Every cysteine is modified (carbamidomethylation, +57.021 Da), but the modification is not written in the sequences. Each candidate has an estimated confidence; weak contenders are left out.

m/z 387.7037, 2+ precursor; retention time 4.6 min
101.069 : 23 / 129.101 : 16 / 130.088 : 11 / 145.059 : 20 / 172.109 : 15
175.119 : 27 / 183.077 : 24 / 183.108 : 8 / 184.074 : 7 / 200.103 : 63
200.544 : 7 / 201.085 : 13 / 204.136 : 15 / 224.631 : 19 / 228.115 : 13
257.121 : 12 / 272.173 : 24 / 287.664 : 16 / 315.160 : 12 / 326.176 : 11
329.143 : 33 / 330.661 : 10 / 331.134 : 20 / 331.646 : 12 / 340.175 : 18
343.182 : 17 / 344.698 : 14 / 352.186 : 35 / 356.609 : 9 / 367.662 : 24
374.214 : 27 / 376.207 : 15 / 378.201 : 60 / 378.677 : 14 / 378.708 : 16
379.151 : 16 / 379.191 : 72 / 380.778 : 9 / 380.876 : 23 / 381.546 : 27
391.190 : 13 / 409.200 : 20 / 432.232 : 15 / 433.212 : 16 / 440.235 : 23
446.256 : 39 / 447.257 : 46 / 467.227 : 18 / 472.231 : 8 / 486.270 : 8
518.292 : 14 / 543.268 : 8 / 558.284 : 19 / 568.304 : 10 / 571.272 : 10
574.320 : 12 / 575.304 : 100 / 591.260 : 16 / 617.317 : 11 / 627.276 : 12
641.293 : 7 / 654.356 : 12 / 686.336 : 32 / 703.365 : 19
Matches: {"AQELEGK": "highly likely"}
Mods: none
Chemical formula: C32H55N9O13
Explained intensity: 40%
Bonds covered: 4 of 6
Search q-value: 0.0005
Species: Homo sapiens
Observed mass: 773.393 Da
Annotated peaks:
101.069 : 23 unknown / 129.101 : 16 y1-H2O / 130.088 : 11 y1-NH3 / 145.059 : 20 unknown / 172.109 : 15 a2
175.119 : 27 unknown / 183.077 : 24 b2-NH3 / 183.108 : 8 unknown / 184.074 : 7 unknown / 200.103 : 63 b2
200.544 : 7 unknown / 201.085 : 13 unknown / 204.136 : 15 y2 / 224.631 : 19 unknown / 228.115 : 13 unknown
257.121 : 12 unknown / 272.173 : 24 unknown / 287.664 : 16 unknown / 315.160 : 12 y3-H2O / 326.176 : 11 unknown
329.143 : 33 b3 / 330.661 : 10 unknown / 331.134 : 20 unknown / 331.646 : 12 unknown / 340.175 : 18 unknown
343.182 : 17 y6-H2O++ / 344.698 : 14 unknown / 352.186 : 35 y6++ / 356.609 : 9 unknown / 367.662 : 24 unknown
374.214 : 27 unknown / 376.207 : 15 unknown / 378.201 : 60 unknown / 378.677 : 14 unknown / 378.708 : 16 unknown
379.151 : 16 unknown / 379.191 : 72 precursor-NH3++ / 380.778 : 9 unknown / 380.876 : 23 unknown / 381.546 : 27 unknown
391.190 : 13 unknown / 409.200 : 20 unknown / 432.232 : 15 unknown / 433.212 : 16 unknown / 440.235 : 23 unknown
446.256 : 39 y4 / 447.257 : 46 unknown / 467.227 : 18 unknown / 472.231 : 8 unknown / 486.270 : 8 unknown
518.292 : 14 unknown / 543.268 : 8 unknown / 558.284 : 19 y5-NH3 / 568.304 : 10 unknown / 571.272 : 10 b5
574.320 : 12 unknown / 575.304 : 100 y5 / 591.260 : 16 unknown / 617.317 : 11 unknown / 627.276 : 12 unknown
641.293 : 7 unknown / 654.356 : 12 unknown / 686.336 : 32 y6-NH3 / 703.365 : 19 y6

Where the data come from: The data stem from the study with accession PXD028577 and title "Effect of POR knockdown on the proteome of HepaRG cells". The analysed material came from Homo sapiens. Recorded for this sample: strain: HepaRG; material: differentiated HepaRG cells. The proteins underwent trypsin digestion. Analysis was carried out on 6550 iFunnel Q-TOF LC/MS.